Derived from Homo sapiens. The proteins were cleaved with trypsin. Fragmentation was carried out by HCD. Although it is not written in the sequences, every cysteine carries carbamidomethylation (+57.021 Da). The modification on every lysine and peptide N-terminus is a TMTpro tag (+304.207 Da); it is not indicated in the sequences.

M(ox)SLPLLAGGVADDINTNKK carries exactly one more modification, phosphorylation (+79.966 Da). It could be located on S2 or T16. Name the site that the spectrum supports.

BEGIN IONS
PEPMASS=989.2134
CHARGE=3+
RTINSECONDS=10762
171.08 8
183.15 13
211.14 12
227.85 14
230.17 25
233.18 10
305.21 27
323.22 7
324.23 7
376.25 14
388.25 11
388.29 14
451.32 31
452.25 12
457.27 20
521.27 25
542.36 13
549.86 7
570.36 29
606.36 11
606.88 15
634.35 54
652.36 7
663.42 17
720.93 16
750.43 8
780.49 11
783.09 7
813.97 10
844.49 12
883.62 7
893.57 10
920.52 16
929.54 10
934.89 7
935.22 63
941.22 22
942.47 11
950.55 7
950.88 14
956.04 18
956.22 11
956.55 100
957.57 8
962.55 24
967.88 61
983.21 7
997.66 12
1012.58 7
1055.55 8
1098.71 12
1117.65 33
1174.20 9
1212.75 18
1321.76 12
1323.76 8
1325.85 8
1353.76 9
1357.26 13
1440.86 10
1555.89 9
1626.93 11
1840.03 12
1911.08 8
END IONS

The site is S2: M(ox)S(ph)LPLLAGGVADDINTNKK. Evidence: y13++ at 956.04, y16++ at 1117.65 and y5 at 1212.75. Fits S2. Does not fit T16.

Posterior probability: 99%
Annotated peaks:
internal LP-CO	183.15
internal LP	211.14
whole tag	305.21
internal LPL	324.23
y1	451.32
b1	452.25
b2-H3PO4	521.27
y4++	549.86
y5++	606.88
b3-H3PO4	634.35
y6++	663.42
y7++	720.93
y9++	813.97
b5-H3PO4	844.49
y2	883.62
y12++	920.52
b5	942.47
y13++	956.04
precursor-H3PO4+++	956.55
b6-H3PO4	957.57
precursor-CH4SO+++	967.88
precursor-H2O+++	983.21
y3	997.66
y14++	1012.58
b6	1055.55
y4	1098.71
y16++	1117.65
y17++	1174.20
y5	1212.75
y6	1325.85
y7	1440.86
y8	1555.89
y9	1626.93
y12	1840.03
y13	1911.08